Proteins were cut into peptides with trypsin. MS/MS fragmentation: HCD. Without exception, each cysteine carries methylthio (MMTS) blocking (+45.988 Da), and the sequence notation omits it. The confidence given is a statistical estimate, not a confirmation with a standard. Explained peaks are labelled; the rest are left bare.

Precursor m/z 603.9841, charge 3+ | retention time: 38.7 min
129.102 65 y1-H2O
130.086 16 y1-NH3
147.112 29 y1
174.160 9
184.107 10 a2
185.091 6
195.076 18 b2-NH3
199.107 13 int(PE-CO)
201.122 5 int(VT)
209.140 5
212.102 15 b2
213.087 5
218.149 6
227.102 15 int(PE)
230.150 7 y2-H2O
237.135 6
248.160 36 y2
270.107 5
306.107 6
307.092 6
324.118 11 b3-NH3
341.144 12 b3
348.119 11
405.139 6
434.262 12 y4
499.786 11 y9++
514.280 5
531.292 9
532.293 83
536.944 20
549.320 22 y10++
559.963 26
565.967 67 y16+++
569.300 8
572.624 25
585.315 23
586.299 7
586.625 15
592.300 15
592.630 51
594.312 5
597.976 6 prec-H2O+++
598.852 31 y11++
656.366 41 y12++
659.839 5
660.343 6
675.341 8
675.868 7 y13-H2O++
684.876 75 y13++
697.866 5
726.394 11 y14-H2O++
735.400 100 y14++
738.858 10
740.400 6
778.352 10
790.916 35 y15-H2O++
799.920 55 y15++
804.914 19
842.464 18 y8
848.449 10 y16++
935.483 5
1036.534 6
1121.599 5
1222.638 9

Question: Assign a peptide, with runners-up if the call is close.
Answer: NPETGDVVRPPVDSVTK
Confidence: 99%
Could also be: none